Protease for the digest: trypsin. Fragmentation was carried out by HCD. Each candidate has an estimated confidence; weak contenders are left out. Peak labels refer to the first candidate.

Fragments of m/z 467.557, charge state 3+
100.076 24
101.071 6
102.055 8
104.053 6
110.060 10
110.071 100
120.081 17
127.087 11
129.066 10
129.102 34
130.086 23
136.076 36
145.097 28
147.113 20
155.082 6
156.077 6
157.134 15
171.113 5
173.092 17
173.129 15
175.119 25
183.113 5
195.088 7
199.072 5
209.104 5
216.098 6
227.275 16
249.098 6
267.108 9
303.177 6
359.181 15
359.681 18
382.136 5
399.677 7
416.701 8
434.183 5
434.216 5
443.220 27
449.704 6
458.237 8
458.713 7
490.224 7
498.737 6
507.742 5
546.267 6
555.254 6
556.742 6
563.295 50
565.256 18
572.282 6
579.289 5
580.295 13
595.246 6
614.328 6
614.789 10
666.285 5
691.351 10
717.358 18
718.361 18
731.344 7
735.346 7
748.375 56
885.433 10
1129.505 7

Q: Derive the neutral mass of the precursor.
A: A neutral mass of 1399.649 Da follows from (m/z − 1.00728) × 3.

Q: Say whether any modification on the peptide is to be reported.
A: No modification to report.

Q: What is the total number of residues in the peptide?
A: It contains 12 residues.

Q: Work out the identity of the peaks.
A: y1 +R (175.119), y2 +Q (303.177), y4 +PY (563.295), y5 +Q (691.351), y6 +G (748.375), y7 +H (885.433), y7(2+) (443.220), y8(2+) +E (507.742), y9 +D (1129.505), y9(2+) (565.256), y10(2+) +V (614.789), b2 +AT (173.092), y4-NH3 (546.267), y6-NH3 (731.344), y8-H2O(2+) (498.737), y9-NH3(2+) (556.742), b2-H2O (155.082), a2 (145.097), internal-HG (195.088), internal-EH-H2O (249.098), internal-EH (267.108), internal-DEH (382.136), immonium Q (101.071), immonium E (102.055), immonium H (110.071), immonium Y (136.076)

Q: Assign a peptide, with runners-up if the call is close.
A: ATVDEHGQPYQR
Estimated confidence: 99%

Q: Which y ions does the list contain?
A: y1, y2, y4, y5, y6, y7, y8, y9 and y10.

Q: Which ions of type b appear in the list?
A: b2.

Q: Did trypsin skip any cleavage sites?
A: No site was missed.

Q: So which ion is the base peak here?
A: m/z 110.071 corresponds to immonium H, i.e. the immonium ion of histidine.